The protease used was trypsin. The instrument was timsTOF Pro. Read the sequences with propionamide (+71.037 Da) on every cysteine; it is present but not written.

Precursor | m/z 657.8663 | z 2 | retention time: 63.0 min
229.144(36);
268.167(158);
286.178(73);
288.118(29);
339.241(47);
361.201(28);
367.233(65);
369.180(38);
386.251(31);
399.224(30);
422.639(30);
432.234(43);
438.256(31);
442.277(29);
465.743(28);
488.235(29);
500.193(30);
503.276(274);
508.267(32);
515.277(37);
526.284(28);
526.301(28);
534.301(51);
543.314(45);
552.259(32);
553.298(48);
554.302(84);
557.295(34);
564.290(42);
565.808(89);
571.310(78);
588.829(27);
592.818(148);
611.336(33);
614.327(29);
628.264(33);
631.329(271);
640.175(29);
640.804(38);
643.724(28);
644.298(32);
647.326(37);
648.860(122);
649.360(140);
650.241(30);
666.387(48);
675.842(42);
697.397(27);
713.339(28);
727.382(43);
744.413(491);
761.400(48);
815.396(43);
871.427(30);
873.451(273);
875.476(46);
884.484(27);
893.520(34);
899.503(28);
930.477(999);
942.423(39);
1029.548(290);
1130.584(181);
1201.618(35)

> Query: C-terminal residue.
R, that is, arginine.

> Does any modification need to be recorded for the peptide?
No, none to report.

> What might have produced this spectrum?
LATVGELQAAWR (prob. 99%)

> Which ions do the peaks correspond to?
mz,ion
268.167,b_3-H2O
286.178,b_3
361.201,y_2
367.233,b_4-H2O
399.224,internal VGEL
432.234,y_3
465.743,y_8++
503.276,y_4
515.277,y_9++
543.314,a_6
553.298,b_6-H2O
557.295,y_10-NH3++
565.808,y_10++
571.310,b_6
592.818,y_11-NH3++
631.329,y_5
648.860,p-H2O++
649.360,p-NH3++
666.387,b_7-H2O
727.382,y_6-NH3
744.413,y_6
873.451,y_7
930.477,y_8
1029.548,y_9
1130.584,y_10
1201.618,y_11

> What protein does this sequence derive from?
Versican core protein (VCAN, P13611), residues 277 to 288.

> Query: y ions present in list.
y2, y3, y4, y5, y6, y7, y8, y9, y10 and y11.

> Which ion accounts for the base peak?
For m/z 930.477, the assignment is y_8: the last 8 residues (GELQAAWR), charge 1+.